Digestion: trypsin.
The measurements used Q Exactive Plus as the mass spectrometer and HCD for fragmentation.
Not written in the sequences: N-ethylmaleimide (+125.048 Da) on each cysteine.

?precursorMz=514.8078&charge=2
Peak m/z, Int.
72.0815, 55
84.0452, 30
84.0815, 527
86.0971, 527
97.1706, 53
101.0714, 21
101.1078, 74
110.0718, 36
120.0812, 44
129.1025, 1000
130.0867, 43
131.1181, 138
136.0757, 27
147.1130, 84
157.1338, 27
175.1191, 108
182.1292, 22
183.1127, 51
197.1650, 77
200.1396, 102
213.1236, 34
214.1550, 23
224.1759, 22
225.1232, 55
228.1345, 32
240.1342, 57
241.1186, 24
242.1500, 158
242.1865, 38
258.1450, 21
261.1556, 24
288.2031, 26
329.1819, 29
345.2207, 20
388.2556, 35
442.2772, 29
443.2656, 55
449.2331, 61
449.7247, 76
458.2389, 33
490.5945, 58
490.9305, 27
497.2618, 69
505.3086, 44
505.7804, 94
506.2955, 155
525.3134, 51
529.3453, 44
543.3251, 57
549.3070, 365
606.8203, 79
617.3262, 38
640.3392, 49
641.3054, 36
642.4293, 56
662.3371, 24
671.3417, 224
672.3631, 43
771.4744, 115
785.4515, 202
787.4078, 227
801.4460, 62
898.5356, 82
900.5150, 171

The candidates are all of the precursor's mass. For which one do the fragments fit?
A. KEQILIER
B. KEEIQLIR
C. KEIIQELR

B fits best.

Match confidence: 0.99
Fragment ions: Imm-E-18 at 84.0452, Imm-K-17 at 84.0815, Imm-L/I at 86.0971, Imm-Q at 101.0714, a1 at 101.1078, y1 at 175.1191, b2-18 at 240.1342, b2-17 at 241.1186, b2 at 258.1450, y2 at 288.2031, precursor-17(2+) at 506.2955, y4 at 529.3453, y5 at 642.4293, y6 at 771.4744, y7 at 900.5150
Likely also present: KILETPGLR (2+, m/z 513.82): b2 at 242.1865, y4 at 442.2772, y5 at 543.3251, y6 at 672.3631, y7 at 785.4515, y8 at 898.5356